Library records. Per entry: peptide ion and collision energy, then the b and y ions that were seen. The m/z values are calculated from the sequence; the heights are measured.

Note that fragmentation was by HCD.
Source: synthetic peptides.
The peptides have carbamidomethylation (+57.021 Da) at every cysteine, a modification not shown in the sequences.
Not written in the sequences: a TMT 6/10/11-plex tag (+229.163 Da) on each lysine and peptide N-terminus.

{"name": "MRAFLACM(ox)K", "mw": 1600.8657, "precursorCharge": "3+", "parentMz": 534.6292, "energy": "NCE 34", "mz_array": [259.160, 262.159, 294.678, 342.175, 361.211, 368.212, 376.276, 377.693, 424.754, 460.273, 517.312, 523.311, 540.288, 613.806, 621.338, 683.342, 735.417, 754.379, 848.501, 919.539], "intensity_array": [31.67, 3.33, 15.00, 38.33, 5.00, 30.00, 100.00, 11.66, 48.34, 73.34, 5.00, 50.00, 71.68, 8.33, 6.67, 41.67, 10.00, 21.67, 10.00, 13.33], "ann": ["b2++", "y2++", "b3++", "y3++", "b1+", "b4++", "y1+", "y4++", "b5++", "b6++", "b2+", "y2+", "b7++", "b8++", "y8++", "y3+", "b4+", "y4+", "b5+", "b6+"]}

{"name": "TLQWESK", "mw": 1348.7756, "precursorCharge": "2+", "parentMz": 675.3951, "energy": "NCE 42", "mz_array": [331.218, 376.276, 444.302, 463.308, 572.361, 592.350, 758.440, 778.430, 887.482, 906.488, 974.514, 1019.572], "intensity_array": [100.00, 50.98, 56.01, 71.00, 79.98, 38.99, 17.00, 41.99, 21.00, 13.00, 5.00, 10.00], "ann": ["b1+", "y1+", "b2+", "y2+", "b3+", "y3+", "b4+", "y4+", "b5+", "y5+", "b6+", "y6+"]}

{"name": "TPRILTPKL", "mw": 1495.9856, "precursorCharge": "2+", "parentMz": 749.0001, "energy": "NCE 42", "mz_array": [331.218, 489.360, 583.895, 584.372, 586.413, 683.453, 687.460, 697.456, 800.544, 810.540, 911.588, 913.628, 1008.640, 1166.782], "intensity_array": [73.00, 11.00, 25.00, 26.00, 100.00, 13.00, 34.01, 4.00, 16.00, 6.00, 6.00, 9.00, 4.00, 9.00], "ann": ["b1+", "y2+", "y8++", "b3+", "y3+", "b8++", "y4+", "b4+", "y5+", "b5+", "b6+", "y6+", "b7+", "y8+"]}